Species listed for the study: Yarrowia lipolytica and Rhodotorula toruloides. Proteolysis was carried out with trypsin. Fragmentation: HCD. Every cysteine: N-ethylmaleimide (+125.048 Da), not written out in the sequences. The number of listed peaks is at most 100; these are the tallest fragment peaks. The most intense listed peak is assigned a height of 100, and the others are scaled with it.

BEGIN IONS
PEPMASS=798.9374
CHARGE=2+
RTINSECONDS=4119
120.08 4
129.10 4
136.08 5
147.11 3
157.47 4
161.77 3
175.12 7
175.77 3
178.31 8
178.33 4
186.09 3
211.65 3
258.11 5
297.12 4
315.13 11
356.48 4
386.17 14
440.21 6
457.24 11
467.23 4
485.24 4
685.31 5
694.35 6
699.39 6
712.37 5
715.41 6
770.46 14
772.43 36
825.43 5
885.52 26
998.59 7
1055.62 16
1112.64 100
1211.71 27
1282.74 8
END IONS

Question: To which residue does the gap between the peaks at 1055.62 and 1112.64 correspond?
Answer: The gap equals 57.02 and corresponds to glycine (G), which has a residue mass of 57.02.

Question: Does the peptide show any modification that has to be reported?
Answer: No modifications to list.

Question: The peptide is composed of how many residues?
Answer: 17 amino acid residues.

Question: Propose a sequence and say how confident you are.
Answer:
1. AGGEAVGGLIGAEQLVR - 0.99

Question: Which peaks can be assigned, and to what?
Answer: y1 175.12, b3 186.09, internal EQ 258.11, b4-H2O 297.12, b4 315.13, b5 386.17, a6 457.24, b6-H2O 467.23, b6 485.24, b9-H2O 694.35, b9 712.37, y6 715.41, y7 772.43, y8 885.52, y9 998.59, y10 1055.62, y11 1112.64, y12 1211.71, y13 1282.74